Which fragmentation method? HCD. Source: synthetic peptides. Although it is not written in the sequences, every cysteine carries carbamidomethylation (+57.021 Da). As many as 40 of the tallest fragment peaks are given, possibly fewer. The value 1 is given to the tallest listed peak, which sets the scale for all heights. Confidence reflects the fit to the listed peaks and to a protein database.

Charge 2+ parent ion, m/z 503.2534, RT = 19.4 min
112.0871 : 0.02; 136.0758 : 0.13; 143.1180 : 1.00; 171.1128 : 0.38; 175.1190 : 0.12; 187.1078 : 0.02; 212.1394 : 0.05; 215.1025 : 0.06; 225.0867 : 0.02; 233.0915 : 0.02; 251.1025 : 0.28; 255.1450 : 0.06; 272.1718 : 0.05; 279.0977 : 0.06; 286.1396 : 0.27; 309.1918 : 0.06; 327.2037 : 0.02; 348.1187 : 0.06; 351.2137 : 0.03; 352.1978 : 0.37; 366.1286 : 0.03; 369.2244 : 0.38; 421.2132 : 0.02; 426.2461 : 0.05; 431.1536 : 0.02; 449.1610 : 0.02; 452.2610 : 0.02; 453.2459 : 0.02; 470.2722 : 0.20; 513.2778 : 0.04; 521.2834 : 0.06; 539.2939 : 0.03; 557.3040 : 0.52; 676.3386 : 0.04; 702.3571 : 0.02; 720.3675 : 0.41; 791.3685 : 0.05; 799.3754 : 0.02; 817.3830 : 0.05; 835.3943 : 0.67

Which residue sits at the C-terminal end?
Arginine, symbol R.

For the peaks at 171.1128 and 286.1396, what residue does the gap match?
Taking the difference yields 115.0268, in agreement with aspartate (D), residue mass 115.0269.

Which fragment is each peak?
y1 = 175.12; y2 = 272.17; y3 = 369.22; y4 = 470.27; y5 = 557.30; y6 = 720.37; y7 = 835.39; b2 = 171.11; b3 = 286.14; y2-NH3 = 255.15; y3-H2O = 351.21; y3-NH3 = 352.20; y4-H2O = 452.26; y4-NH3 = 453.25; y5-H2O = 539.29; y6-H2O = 702.36; y7-H2O = 817.38; a2 = 143.12; internal-VD-CO = 187.11; internal-VD = 215.10; internal-YS-H2O = 233.09; internal-YS = 251.10; internal-DY = 279.10; internal-DYS-H2O = 348.12; internal-DYS = 366.13; imm. R-NH3 = 112.09; imm. Y = 136.08

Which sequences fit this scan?
AVDYSTPPR, 99%